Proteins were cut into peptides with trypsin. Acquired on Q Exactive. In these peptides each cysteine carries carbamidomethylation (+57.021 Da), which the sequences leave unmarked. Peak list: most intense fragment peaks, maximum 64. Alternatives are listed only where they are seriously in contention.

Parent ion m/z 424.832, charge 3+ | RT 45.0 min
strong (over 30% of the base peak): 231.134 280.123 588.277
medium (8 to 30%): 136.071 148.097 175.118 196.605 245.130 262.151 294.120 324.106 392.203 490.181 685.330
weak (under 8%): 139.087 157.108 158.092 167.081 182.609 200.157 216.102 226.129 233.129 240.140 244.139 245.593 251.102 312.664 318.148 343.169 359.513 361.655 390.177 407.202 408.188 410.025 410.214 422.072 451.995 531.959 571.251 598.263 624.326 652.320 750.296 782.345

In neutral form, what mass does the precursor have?
1271.474 Da = 3 × (m/z − 1.00728).

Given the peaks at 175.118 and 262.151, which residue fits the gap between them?
A difference of 87.033 is observed; it matches serine (S), residue mass 87.032.

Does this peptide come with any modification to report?
Yes: phosphorylation on S2 and phosphorylation on S4.

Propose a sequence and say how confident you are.
RS(ph)PS(ph)PYYSR
How sure: very high, 99%

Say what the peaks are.
157.108 → y1-H2O
158.092 → y1-NH3
175.118 → y1
226.129 → b2-H3PO4
244.139 → y2-H2O
245.593 → b4-H3PO4++
262.151 → y2
294.120 → b5-H3PO4++
324.106 → b2
343.169 → y5++
407.202 → y3-H2O
408.188 → y3-NH3
490.181 → b4-H3PO4
571.251 → y4-NH3
588.277 → y4
685.330 → y5
750.296 → b6-H3PO4

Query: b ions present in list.
b2.

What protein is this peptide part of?
Transformer-2 protein homolog alpha (TRA2A, Q13595), residues 259 to 267; it is shared, with other genes numbering 1.

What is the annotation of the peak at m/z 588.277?
The peak at m/z 588.277 is the ion y4, which here means the last 4 residues (YYSR), charge 1+.